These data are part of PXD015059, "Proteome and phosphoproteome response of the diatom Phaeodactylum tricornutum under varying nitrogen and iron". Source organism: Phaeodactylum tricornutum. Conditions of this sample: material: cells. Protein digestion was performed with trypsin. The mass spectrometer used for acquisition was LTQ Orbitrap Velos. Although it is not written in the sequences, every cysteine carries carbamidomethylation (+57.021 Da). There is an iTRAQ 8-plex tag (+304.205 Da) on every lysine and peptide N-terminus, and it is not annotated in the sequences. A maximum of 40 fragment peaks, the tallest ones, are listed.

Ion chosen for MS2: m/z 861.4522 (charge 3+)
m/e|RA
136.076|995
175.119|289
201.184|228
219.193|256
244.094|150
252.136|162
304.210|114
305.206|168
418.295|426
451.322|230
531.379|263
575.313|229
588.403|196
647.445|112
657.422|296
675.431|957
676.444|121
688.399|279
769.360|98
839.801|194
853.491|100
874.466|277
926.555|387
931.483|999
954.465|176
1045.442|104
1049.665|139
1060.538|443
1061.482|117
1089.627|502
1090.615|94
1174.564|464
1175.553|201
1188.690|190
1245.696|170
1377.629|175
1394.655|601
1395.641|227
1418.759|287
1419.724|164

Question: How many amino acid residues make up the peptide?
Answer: The peptide is 22 residues long.

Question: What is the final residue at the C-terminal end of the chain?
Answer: Arginine, symbol R.

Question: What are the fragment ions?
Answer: 136.076 -> imm(Y), 175.119 -> y1, 244.094 -> NE internal, 252.136 -> PPG internal, 418.295 -> b1, 531.379 -> b2, 575.313 -> y5, 588.403 -> b3, 657.422 -> b4-H2O, 675.431 -> b4, 688.399 -> y6, 874.466 -> y8, 926.555 -> b7, 931.483 -> y9, 954.465 -> y18²⁺, 1060.538 -> y10, 1089.627 -> b8, 1174.564 -> y11, 1188.690 -> b9, 1245.696 -> b10, 1377.629 -> y13-NH3, 1394.655 -> y13

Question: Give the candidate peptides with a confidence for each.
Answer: LIGSPPGYVGYNEGGQ[Deamidated]LTEAVR
Confidence in the match: very strong, 98%

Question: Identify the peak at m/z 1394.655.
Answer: The peak at m/z 1394.655 comes from y13, that is, the last 13 residues (GYNEGGQLTEAVR), charge 1+.